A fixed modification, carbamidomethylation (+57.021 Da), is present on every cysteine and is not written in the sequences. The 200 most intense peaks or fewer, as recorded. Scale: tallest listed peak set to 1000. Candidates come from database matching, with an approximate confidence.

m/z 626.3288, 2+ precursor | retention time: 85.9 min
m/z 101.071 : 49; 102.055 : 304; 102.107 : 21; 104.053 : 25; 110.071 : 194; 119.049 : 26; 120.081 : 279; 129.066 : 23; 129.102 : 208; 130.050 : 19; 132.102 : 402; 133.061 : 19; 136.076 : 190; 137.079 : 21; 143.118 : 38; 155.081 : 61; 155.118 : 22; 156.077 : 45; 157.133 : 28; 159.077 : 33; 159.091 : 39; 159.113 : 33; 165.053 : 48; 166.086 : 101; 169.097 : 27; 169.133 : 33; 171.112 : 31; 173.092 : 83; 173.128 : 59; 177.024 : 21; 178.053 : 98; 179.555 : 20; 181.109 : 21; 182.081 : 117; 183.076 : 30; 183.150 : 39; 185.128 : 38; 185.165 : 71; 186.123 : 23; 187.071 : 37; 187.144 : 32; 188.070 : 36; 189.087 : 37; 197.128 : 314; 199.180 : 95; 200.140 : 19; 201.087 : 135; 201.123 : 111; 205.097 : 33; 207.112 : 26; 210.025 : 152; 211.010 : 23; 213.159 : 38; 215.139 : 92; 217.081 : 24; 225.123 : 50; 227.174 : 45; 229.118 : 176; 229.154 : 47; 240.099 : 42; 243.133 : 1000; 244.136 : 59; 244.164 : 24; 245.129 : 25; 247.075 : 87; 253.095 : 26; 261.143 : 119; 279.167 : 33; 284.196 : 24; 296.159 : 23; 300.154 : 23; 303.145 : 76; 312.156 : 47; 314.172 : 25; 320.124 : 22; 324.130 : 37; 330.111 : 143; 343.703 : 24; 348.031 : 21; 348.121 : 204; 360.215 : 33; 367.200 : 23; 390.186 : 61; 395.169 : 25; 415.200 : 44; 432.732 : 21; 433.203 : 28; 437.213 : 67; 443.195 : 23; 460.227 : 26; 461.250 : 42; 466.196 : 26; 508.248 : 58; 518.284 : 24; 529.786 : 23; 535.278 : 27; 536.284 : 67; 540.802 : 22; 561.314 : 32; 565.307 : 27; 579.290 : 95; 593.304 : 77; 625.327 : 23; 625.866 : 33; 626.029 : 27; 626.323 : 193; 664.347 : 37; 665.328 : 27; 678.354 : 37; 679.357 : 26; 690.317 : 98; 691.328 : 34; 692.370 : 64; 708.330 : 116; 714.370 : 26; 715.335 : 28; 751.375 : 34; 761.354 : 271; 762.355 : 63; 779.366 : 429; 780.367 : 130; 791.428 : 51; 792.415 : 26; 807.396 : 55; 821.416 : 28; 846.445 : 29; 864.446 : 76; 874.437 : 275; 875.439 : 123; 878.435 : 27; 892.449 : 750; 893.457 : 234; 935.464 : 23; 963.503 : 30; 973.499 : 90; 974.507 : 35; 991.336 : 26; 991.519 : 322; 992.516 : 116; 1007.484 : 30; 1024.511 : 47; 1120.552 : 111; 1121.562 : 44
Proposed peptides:
- EALAAHDALVEL | 90%
Modified residues: none | Molecular formula: C55H90N14O19 | Calculated mass: 1250.6507 Da | Error: -6.1 ppm | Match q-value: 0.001 | Source protein: Fumarate hydratase, mitochondrial (FH, P07954) | Location: 313-324 | Species: Homo sapiens
Assigned peaks:
102.055 a1
110.071 immonium H
132.102 y1
157.133 internal AL-CO
159.077 internal DA-CO
173.092 a2
183.076 b2-H2O
185.128 internal AL
185.165 internal LV-CO
187.071 internal DA
201.087 b2
201.123 internal VE-CO
213.159 internal LV
229.118 internal VE
243.133 y2-H2O
244.136 y2-H2O iso1
253.095 internal HD
261.143 y2
284.196 internal ALV
296.159 b3-H2O
300.154 internal DAL
314.172 b3
324.130 internal AHD
360.215 y3
367.200 b4-H2O
390.186 b8^2
395.169 internal AAHD
437.213 internal HDAL
565.307 a6
593.304 b6
690.317 b7-H2O
708.330 b7
751.375 a8
761.354 b8-H2O
762.355 b8-H2O iso1
779.366 b8
780.367 b8 iso1
874.437 b9-H2O
875.439 b9-H2O iso1
892.449 b9
893.457 b9 iso1
973.499 b10-H2O
974.507 b10-H2O iso1
991.519 b10
992.516 b10 iso1
1120.552 b11
1121.562 b11 iso1

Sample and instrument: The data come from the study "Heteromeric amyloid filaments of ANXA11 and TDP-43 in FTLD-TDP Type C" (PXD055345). Sample from Homo sapiens. Conditions of this sample: material: prefrontal cortex, sarkosyl-insoluble filament extract; clinical group: FTLD-TDP type C; extract: sarkosyl-insoluble, chymotrypsin digest; fraction: 1. Peptides were produced with chymotrypsin as the protease. MS instrument: Q Exactive Plus | fragmentation: HCD.